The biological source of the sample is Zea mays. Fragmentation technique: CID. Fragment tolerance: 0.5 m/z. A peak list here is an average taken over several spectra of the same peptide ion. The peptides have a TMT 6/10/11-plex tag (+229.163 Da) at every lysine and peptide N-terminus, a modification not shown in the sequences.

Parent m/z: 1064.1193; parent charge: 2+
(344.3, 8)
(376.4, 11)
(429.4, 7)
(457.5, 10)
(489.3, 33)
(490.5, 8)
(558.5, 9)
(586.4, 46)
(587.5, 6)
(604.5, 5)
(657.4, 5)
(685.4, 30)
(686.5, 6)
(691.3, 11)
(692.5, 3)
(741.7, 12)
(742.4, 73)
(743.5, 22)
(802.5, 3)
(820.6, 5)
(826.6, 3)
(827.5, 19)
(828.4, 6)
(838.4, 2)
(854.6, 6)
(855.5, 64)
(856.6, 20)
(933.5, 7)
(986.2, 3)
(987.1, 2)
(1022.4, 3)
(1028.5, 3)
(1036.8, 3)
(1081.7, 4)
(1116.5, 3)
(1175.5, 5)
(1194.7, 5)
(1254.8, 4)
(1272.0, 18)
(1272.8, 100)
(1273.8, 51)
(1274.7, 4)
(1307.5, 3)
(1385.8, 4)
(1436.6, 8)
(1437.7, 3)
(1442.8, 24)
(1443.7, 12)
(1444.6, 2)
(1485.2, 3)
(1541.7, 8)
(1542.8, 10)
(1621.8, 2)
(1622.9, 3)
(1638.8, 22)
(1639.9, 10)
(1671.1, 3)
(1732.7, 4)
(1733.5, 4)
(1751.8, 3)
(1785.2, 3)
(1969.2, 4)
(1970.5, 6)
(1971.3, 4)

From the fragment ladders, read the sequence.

The precursor's neutral mass is 2126.224 Da, given m/z 1064.1193 and charge 2+.

y series from the C-terminal end, starting value H2O + H+ (19.018):
y1 376.4: +357.4 = K(+229.16)
y2 489.3: +112.9 = L/I
y3 604.5: +115.2 = D
y4 691.3: +86.8 = S
y5 820.6: +129.3 = E
y6 933.5: +112.9 = L/I
y8 1175.5: +242.0 = a mass that would fit E + L/I, or N + Q
y9 1272.8: +97.3 = P
y10 1385.8: +113.0 = L/I
y11 1442.8: +57.0 = G
y12 1541.7: +98.9 = V
y13 1671.1: +129.4 = E
Final y -> MH+: 456.1 = a mass that would fit A + R, or L/I + N, or Q + V, after taking off the terminal +229.16

Stepping through the b ions from the N-terminus, beginning from a proton (1.007):
b1 344.3: +343.3 = N with the terminal +229.16
b2 457.5: +113.2 = L/I
b3 586.4: +128.9 = E
b4 685.4: +99.0 = V
b5 742.4: +57.0 = G
b6 855.5: +113.1 = L/I
b8 1081.7: +226.2 = a mass that would fit E + P, or L/I + L/I
b9 1194.7: +113.0 = L/I
b 1638.8: +444.1 = a mass that would fit K(+229.16) + S
b 1751.8: +113.0 = L/I
From the final b ion to the whole peptide (MH+ minus water): 357.4 = K(+229.16)

Between the cleavages of b 1081.7 and y 1175.5, by the precursor mass: 129.0 = E

Matched to NLEVGIPELLESDIK, 2126.224 Da calc. Caveat: nothing in these steps tells L from I.

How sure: firm
Peak identities: y(1)+ at 376.4, y(2)+ at 489.3, y(3)+ at 604.5, y(4)+ at 691.3, y(5)+ at 820.6, y(6)+ at 933.5, y(8)+ at 1175.5, y(9)+ at 1272.8, y(10)+ at 1385.8, y(11)+ at 1442.8, y(12)+ at 1541.7, y(13)+ at 1671.1, b(1)+ at 344.3, b(2)+ at 457.5, b(3)+ at 586.4, b(4)+ at 685.4, b(5)+ at 742.4, b(6)+ at 855.5, b(8)+ at 1081.7, b(9)+ at 1194.7, b(13)+ at 1638.8, b(14)+ at 1751.8, y(5)-H2O+ at 802.5, y(7)-H2O+ at 1028.5, y(9)-H2O+ at 1254.8, b(6)-NH3+ at 838.4, b(13)-NH3+ at 1621.8, a(2)+ at 429.4, a(3)+ at 558.5, a(4)+ at 657.4, a(6)+ at 827.5, y(2)+ 13C at 490.5, b(4)+ 13C at 686.5, b(5)+ 13C at 743.5, b(6)+ 13C at 856.6, y(9)+ 13C at 1273.8, y(11)+ 13C at 1443.7, y(12)+ 13C at 1542.8, b(13)-NH3+ 13C at 1622.9, b(13)+ 13C at 1639.9